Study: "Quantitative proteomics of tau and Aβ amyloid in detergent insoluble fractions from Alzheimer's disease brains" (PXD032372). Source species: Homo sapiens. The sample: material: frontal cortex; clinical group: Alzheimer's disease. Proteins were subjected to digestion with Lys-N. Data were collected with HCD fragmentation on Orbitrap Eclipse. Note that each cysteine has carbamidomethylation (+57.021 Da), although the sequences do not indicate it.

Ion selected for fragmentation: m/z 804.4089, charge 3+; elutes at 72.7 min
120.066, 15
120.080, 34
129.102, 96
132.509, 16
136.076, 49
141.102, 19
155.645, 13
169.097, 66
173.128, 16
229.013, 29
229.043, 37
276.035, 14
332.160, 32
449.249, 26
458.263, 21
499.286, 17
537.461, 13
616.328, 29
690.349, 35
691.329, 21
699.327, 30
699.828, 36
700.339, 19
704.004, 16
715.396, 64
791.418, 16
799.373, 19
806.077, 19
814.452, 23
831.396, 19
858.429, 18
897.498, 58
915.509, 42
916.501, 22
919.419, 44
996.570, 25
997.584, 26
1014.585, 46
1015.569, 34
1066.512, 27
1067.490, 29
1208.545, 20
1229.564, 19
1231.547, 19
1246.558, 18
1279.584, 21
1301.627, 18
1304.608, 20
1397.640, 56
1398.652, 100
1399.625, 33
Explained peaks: 169.10 [internal-PA] | 715.40 [b7] | 897.50 [b9-H2O] | 1397.64 [y12] | 136.08 [immonium Y] | 1014.59 [b10] | 919.42 [y8] | 915.51 [b9] | 699.83 [y12(2+) isotope] | 690.35 [y6] | 120.08 [immonium F] | 332.16 [internal-PAY] | 699.33 [y12(2+)] | 616.33 [b6] | 1066.51 [y9] | 449.25 [b9-H2O(2+)] | 996.57 [b10-H2O] | 814.45 [b8] | 458.26 [b9(2+)] | 141.10 [internal-PA-CO] | 1229.56 [y10] | 799.37 [y14(2+)] | 499.29 [b10-NH3(2+)] | 120.07 [y1]
Top hit: KTVTN(+0.98)AVVTVPAYFNDSQRQAT [moderate, 80%] or other [very low, 20%]
Precursor neutral mass: 2410.205 Da